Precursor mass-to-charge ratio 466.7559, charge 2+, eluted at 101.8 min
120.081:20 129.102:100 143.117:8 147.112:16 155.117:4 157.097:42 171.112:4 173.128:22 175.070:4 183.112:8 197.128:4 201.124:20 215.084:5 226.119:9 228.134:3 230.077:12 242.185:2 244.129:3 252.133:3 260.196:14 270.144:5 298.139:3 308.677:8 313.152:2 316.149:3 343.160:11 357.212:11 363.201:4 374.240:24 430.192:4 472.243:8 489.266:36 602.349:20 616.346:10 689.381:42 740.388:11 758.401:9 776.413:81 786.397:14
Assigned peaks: [(147.112, "y1"), (260.196, "y2"), (374.240, "y3"), (489.266, "y4"), (602.349, "y5"), (689.381, "y6"), (776.413, "y7"), (157.097, "b1"), (244.129, "b2"), (786.397, "b7"), (242.185, "y2-H2O"), (357.212, "y3-NH3"), (472.243, "y4-NH3"), (758.401, "y7-H2O"), (226.119, "b2-H2O"), (313.152, "b3-H2O"), (129.102, "a1"), (173.128, "int SL-CO"), (175.070, "int SS"), (183.112, "int SL-H2O"), (201.124, "int SL"), (228.134, "int NL"), (230.077, "int DN"), (298.139, "int SLD-H2O"), (316.149, "int SLD"), (343.160, "int LDN"), (430.192, "int SLDN")]
Top candidate: [Carbamyl]-LSSLDNLK
Match probability: 0.90
Alternatives: none in contention
Mods: carbamylation on the N-terminus; Elemental formula: C39H69N11O15; Intensity explained: 86%; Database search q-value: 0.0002; Source protein: Cytoskeleton-associated protein 4 (CKAP4, Q07065); Residues: 533-540

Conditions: Sample origin: Homo sapiens. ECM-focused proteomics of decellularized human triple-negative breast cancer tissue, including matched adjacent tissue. Protein digestion was performed with trypsin. The data come from Q Exactive.